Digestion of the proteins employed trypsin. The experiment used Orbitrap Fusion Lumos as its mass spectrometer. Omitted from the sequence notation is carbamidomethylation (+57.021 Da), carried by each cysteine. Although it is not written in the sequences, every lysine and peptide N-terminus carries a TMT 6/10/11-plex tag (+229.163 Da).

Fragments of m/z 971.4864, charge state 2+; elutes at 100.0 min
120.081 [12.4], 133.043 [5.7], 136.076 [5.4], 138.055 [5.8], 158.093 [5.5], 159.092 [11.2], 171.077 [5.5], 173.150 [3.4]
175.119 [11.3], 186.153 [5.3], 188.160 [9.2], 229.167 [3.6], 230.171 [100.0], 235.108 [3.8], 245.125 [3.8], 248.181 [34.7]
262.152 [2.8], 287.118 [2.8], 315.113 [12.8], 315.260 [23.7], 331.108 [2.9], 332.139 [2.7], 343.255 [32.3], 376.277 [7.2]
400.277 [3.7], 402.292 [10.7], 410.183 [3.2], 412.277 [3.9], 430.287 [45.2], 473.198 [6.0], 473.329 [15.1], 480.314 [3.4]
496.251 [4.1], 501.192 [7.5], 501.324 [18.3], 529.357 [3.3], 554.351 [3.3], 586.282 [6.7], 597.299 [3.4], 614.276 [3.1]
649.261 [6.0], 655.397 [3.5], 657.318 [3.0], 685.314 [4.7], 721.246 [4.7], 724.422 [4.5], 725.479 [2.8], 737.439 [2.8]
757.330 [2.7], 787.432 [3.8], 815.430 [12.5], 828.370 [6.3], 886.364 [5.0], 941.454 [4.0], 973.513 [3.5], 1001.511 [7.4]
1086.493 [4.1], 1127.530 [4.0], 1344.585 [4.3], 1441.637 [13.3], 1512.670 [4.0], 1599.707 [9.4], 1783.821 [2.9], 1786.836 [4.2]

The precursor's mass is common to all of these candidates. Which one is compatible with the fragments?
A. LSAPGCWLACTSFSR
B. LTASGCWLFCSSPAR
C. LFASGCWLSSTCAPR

A, that is, LSAPGCWLACTSFSR. The counts of b and y ions that match are 18 for A, 3 for B and 3 for C.

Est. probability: 99%
Assignments:
120.081,F immonium
133.043,C(cam) immonium
158.093,y1-NH3+
159.092,W immonium
175.119,y1+
230.171,tag ion
235.108,internal SF
245.125,y2-NH3+
262.152,y2+
315.113,internal PGC
315.260,a1+
343.255,b1+
402.292,a2+
412.277,b2-H2O+
430.287,b2+
473.329,a3+
496.251,y4+
501.192,internal PGCW
501.324,b3+
597.299,y5+
614.276,internal PGCWL
655.397,b5+
685.314,internal PGCWLA
757.330,y6+
787.432,a6+
815.430,b6+
828.370,y7+
941.454,y8+
973.513,a7+
1001.511,b7+
1127.530,y9+
1344.585,y11+
1441.637,y12+
1512.670,y13+
1599.707,y14+